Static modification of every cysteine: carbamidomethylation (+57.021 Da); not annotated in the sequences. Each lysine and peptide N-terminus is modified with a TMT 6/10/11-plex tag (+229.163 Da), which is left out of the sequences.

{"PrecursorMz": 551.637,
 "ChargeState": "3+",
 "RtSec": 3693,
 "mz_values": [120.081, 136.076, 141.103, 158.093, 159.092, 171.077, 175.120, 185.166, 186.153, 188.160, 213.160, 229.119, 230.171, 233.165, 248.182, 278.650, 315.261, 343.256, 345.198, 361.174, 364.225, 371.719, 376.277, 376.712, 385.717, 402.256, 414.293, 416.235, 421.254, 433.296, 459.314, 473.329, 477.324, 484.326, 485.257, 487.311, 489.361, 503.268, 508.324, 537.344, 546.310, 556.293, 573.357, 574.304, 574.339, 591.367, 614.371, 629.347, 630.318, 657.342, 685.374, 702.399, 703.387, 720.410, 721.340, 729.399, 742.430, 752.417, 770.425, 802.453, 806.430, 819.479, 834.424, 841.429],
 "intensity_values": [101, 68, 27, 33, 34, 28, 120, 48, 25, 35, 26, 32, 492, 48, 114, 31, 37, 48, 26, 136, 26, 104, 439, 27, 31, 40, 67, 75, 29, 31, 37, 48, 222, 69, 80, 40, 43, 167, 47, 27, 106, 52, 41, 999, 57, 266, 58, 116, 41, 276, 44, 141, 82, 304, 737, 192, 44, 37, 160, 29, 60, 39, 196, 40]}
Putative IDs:
* GESAM(+15.99)LVENTK (confident)
Mods: oxidation on M5; Elemental formula: C64[13C]8H123N15[15N]2O24S; Monoisotopic mass: 1651.8857 Da; Matched intensity: 71%; Observed mass: 1651.889 Da
Labelled peaks: y1 at 376.277, y2 at 477.324, y3 at 591.367, y4 at 720.410, y5 at 819.479, b2 at 416.235, b3 at 503.268, b4 at 574.304, b5 at 721.340, b6 at 834.424, y2-H2O at 459.314, y3-H2O at 573.357, y3-NH3 at 574.339, y4-H2O at 702.399, y4-NH3 at 703.387, y5-NH3 at 802.453, b3-H2O at 485.257, b4-H2O at 556.293, b5-CH4SO at 657.342, b6-CH4SO at 770.425, a4 at 546.310, a6 at 806.430, internal-LV-CO at 185.166, internal-LV at 213.160, internal-VE at 229.119, cleaved tag at 230.171

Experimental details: Origin (species): Mus musculus. Sample conditions: material: spinal cord, Triton X-100 insoluble fraction; extract: 0.5% Triton X-100 insoluble fraction. Proteins were proteolysed with trypsin. Spectra from Orbitrap Fusion Lumos.